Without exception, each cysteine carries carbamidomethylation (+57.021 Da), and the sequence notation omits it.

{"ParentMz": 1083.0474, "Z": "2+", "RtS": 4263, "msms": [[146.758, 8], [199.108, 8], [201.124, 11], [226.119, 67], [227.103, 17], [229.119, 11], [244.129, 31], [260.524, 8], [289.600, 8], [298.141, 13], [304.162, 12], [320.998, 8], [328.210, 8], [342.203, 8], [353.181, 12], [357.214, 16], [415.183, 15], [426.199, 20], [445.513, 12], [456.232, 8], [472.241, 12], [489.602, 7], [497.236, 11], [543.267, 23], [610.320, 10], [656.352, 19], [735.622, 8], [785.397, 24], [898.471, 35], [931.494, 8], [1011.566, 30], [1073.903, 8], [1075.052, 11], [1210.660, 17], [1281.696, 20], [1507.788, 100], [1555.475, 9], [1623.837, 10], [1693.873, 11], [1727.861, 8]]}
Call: [Carbamyl]-SILDADPEAQALLEISGHSR (99%)
Mods: carbamylation on the N-terminus
Elemental formula: C91H149N27O34
Monoisotopic mass: 2164.0760 Da
Precursor mass error: +1.9 ppm
Bond coverage: 11 of 19
Source protein: MTOR-associated protein MEAK7 (MEAK7, Q6P9B6)
Position in protein: 425-444
Fragment annotation:
456.232,y4
656.352,y6
785.397,y7
898.471,y8
1011.566,y9
1210.660,y11
1281.696,y12
1507.788,y14
1693.873,y16
244.129,b2
357.214,b3
472.241,b4
226.119,b2-H2O
199.108,internal PE-CO
201.124,internal IS
227.103,internal PE
229.119,internal LD
298.141,internal PEA
342.203,internal ILD
415.183,internal LDAD
426.199,internal PEAQ
497.236,internal PEAQA
610.320,internal PEAQAL

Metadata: This sample is of Homo sapiens origin. Digestion: trypsin. These are HCD spectra.